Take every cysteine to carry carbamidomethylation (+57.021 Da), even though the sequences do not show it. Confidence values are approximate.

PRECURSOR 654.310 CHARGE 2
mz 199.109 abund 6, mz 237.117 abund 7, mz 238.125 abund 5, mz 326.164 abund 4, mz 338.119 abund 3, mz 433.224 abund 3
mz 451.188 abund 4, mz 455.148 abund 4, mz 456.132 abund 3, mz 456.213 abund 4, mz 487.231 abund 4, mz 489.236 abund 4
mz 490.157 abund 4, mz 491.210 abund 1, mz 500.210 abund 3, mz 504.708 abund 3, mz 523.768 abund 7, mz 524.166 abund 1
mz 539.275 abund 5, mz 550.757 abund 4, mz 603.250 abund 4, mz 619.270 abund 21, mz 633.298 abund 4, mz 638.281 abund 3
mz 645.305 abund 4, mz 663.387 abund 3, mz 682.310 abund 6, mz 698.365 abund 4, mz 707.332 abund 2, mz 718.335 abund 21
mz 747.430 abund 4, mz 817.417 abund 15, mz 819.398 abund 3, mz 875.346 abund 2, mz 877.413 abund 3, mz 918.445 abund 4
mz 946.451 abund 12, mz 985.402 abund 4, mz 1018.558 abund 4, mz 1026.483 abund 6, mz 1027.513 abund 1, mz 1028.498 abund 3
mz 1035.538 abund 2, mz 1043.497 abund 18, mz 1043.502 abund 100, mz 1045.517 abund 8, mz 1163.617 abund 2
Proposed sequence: TYPEVVNDENK (prob. 0.99)
Explained intensity: 54% | Backbone bonds with an ion: 5 of 10 | Neutral mass: 1306.605 Da
Identified fragments: 619.27 -> y5, 718.34 -> y6 +V, 817.42 -> y7 +V, 946.45 -> y8 +E, 1043.50 -> y9 +P, 491.21 -> b4, 1026.48 -> y9-NH3, 645.31 -> parent-H2O 2+, 489.24 -> YPEV internal

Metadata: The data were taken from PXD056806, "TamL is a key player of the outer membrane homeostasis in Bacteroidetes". Derived from Flavobacterium johnsoniae. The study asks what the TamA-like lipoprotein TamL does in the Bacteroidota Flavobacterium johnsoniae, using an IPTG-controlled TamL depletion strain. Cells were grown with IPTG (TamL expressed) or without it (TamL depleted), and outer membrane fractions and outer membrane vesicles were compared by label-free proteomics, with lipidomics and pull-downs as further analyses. Cleavage enzyme: trypsin. Data were collected on timsTOF Pro.